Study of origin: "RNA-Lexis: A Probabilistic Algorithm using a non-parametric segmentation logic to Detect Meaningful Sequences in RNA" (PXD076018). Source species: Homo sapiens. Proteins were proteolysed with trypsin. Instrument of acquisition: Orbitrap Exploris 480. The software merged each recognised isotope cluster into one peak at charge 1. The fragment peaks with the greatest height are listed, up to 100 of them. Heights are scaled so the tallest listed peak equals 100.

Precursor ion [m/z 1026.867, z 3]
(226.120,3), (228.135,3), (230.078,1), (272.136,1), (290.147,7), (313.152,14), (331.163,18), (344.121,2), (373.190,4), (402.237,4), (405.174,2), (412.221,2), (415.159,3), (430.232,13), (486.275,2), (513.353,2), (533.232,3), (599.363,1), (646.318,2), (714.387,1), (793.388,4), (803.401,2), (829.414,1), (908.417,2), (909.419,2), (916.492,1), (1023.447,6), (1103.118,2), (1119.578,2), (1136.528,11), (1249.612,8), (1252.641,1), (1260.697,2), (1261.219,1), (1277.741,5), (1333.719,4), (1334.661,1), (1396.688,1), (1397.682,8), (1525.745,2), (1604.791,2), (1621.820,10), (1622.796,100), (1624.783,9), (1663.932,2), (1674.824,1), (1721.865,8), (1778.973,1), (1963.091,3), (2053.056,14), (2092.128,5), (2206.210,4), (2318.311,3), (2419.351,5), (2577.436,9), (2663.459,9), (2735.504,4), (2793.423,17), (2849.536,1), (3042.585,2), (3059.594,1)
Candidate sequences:
#1 [+57.0215]-DGNASGTTLLEALDC[+57.0215]ILPPTRPTDKPLR (confidence 45%)
#2 D[+57.0215]GNASGTTLLEALDC[+57.0215]ILPPTRPTDKPLR (confidence 20%)
#3 something else (confidence 35%)
Observed mass: 3077.579 Da
Peak annotations (first sequence): b2 (230.078), b3 (344.121), b4 (415.159), y4 (513.353), y19(2+) (1103.118), y22(2+) (1260.697), y11 (1277.741), b14-H2O (1397.682), y14 (1663.932), y15 (1778.973), y17 (1963.091), y18 (2092.128), y20 (2318.311), y21 (2419.351), y23 (2577.436), y25 (2735.504), y26 (2849.536)